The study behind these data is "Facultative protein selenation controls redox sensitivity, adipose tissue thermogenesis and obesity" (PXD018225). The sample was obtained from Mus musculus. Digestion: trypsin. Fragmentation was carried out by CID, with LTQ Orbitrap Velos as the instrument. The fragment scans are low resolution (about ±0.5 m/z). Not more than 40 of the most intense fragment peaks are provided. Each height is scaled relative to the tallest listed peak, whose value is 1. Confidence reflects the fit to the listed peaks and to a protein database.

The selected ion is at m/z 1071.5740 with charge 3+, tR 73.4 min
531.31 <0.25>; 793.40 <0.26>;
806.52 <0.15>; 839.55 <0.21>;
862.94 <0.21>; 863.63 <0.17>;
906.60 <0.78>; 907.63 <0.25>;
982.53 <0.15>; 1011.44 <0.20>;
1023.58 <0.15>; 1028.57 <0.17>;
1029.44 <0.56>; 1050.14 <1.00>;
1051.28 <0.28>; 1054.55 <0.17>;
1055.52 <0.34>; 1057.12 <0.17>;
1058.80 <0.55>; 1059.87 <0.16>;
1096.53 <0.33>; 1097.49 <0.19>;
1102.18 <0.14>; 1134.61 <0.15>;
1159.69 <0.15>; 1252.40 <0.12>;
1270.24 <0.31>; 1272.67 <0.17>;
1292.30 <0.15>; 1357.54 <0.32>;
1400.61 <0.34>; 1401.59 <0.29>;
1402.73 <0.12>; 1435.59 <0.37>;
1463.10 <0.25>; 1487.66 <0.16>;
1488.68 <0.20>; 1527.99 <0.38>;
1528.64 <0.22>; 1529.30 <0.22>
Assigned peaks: 1400.61: y12, 1487.66: y13 +S, 1058.80: y17^2, 1159.69: y19^2 +SD, 1357.54: y22^2 +MTY, 1435.59: y24^2 +GV, 1096.53: b8, 806.52: b11^2 +TGK(tmt), 862.94: b12^2 +L, 906.60: b13^2 +S, 1463.10: b23^2, 1055.52: y9-H2O, 1097.49: b8 13C, 1401.59: y12 13C
Peptide call: (tmt)-LGVMTYSDTGK(tmt)LSPETQSAIEQEIR selected as M+1
P(correct): 75%
Next best: (tmt)-LGVMTYSDTGK(tmt)LSPETQ(deam)SAIEQEIR, probability 10%
Either deamidation, or the instrument picked a heavier isotope.
Measured neutral mass: 3211.700 Da (M+1 peak)